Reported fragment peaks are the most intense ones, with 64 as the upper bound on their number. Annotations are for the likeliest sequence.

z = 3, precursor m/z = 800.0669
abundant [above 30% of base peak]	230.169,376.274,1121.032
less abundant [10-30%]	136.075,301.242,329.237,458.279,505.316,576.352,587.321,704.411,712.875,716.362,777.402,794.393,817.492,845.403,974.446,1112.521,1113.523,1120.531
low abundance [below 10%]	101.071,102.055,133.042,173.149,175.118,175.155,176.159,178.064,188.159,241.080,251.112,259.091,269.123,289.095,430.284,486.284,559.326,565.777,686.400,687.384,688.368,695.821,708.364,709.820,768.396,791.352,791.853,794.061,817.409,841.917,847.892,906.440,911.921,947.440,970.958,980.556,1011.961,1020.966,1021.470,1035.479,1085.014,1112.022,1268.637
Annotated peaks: y1+ (376.27), y2+ (505.32), y3+ (576.35), y4+ (704.41), y5+ (817.49), y6+ (980.56), y8+ (1268.64), y9++ (712.88), y10++ (777.40), y11++ (841.92), y12++ (906.44), y13++ (970.96), y14++ (1035.48), b1+ (329.24), b2+ (458.28), b3+ (587.32), b4+ (716.36), b5+ (845.40), b6+ (974.45), b7++ (565.78), b9++ (709.82), b10++ (791.35), b11++ (847.89), b12++ (911.92), b13++ (947.44), b14++ (1011.96), y4-H2O+ (686.40), y4-NH3+ (687.38), y10-H2O++ (768.40), b7-NH3+ (1113.52), a1+ (301.24), a2+ (430.28), a3+ (559.33), a4+ (688.37), a5+ (817.41), parent-H2O+++ (794.06), parent-NH3+++ (794.39), int. EE-H2O (241.08), int. EE (259.09), int. C[Carbamidomethyl]Q (289.10), immonium Q (101.07), immonium E (102.06), immonium C(cam) (133.04), immonium Y (136.08), intact tag (230.17), b10++ M+1 (791.85)
Candidate sequences:
* [TMT6plex]-VEEEEERC[Carbamidomethyl]QYLQAEK[TMT6plex] (confident, 99%)
Calculated mass: 2397.1888 Da | Precursor mass error: -4.1 ppm | Intensity explained: 80% | Bonds covered: 13 of 14 | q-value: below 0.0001 | Organism: Mus musculus | Measured neutral mass: 2397.179 Da

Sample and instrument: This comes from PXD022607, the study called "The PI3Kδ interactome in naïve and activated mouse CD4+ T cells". Sampled organism(s): Mus musculus. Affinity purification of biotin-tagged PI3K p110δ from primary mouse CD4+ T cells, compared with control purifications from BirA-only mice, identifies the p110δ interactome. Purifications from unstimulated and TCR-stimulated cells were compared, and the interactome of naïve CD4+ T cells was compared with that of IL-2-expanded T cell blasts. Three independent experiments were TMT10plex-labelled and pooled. Conditions of this sample: material: CD4+ T cell blasts; extract: streptavidin affinity purification; mixed: p110δ-AviTag vs control pull-down, unstimulated vs TCR-stimulated. Proteolytic enzyme: trypsin. Mass spectrometer: Q Exactive Plus. Fragmentation method: HCD.